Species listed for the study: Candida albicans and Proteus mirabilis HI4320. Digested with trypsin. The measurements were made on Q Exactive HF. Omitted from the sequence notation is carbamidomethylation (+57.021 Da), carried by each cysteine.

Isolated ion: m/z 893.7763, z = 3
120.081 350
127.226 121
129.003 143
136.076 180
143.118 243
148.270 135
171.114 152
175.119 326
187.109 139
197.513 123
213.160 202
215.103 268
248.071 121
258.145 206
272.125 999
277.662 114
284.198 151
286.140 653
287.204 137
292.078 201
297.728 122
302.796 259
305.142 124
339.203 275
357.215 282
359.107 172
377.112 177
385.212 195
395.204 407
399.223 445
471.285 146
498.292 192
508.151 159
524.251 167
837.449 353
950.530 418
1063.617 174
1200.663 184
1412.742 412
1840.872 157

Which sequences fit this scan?
VDGLLVMCSEYPDHLLSLLEGYR (prob. 99%)

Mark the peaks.
m/z 136.076: immonium Y
m/z 143.118: int(GL-CO)
m/z 171.114: int(GL)
m/z 175.119: y1
m/z 187.109: a2
m/z 213.160: int(LV)
m/z 215.103: b2
m/z 248.071: int(CS)
m/z 272.125: b3
m/z 284.198: int(GLL)
m/z 286.140: int(DGL)
m/z 292.078: int(MC)
m/z 357.215: a4
m/z 377.112: int(CSE)
m/z 385.212: b4
m/z 395.204: y3
m/z 399.223: int(DGLL)
m/z 498.292: b5
m/z 508.151: int(MCSE)
m/z 524.251: y4
m/z 837.449: y7
m/z 950.530: y8
m/z 1063.617: y9
m/z 1412.742: y12

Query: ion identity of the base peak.
m/z 272.125 is labelled b3, which refers to the first 3 residues (VDG), charge 1+.